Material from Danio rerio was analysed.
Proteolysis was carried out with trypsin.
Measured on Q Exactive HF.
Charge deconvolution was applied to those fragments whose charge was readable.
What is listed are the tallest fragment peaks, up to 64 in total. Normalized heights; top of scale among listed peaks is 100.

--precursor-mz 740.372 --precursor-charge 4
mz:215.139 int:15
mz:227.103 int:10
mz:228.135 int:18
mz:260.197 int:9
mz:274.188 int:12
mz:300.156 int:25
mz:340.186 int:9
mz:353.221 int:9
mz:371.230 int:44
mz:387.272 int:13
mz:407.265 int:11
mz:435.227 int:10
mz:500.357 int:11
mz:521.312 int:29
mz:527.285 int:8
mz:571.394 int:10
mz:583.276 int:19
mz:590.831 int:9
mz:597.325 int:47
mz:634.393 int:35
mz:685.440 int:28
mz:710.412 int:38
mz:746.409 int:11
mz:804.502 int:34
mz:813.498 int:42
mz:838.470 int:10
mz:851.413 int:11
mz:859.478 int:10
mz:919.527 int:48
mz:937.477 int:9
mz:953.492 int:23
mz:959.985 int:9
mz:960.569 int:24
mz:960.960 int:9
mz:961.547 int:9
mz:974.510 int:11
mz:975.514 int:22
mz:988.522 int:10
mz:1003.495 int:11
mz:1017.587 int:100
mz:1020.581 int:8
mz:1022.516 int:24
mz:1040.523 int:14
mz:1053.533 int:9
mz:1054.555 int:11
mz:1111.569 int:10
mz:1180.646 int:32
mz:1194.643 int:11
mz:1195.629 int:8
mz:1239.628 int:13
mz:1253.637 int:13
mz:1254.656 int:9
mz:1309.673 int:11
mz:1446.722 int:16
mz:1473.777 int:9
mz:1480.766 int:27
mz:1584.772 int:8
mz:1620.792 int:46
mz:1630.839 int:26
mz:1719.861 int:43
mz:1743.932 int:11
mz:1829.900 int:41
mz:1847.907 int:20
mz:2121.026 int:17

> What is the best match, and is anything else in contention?
#1 KIEPELQDSAQVSSHDSSTN[+0.9840]GLINFLK (0.99)

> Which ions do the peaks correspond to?
227.103 is internal-EP; 228.135 is internal-QV; 260.197 is y(2); 340.186 is internal-IEP; 353.221 is b(3)-H2O; 371.230 is b(3); 407.265 is y(3); 521.312 is y(4); 583.276 is internal-PELQD; 597.325 is b(5); 634.393 is y(5); 710.412 is b(6); 804.502 is y(7); 838.470 is b(7); 851.413 is b(24)³⁺; 919.527 is y(8); 953.492 is b(8); 959.985 is y(18)²⁺; 960.960 is b(18)-H2O²⁺; 1003.495 is y(19)²⁺; 1020.581 is y(9); 1022.516 is b(9)-H2O; 1040.523 is b(9); 1111.569 is b(10); 1194.643 is y(11); 1239.628 is b(11); 1309.673 is y(12); 1446.722 is y(13); 1620.792 is y(15); 1719.861 is y(16); 1829.900 is y(17)-H2O; 1847.907 is y(17); 2121.026 is y(20)

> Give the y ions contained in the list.
y2, y3, y4, y5, y7, y8, y9, y11, y12, y13, y15, y16, y17, y18, y19 and y20.

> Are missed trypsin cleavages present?
1 skipped, after K1.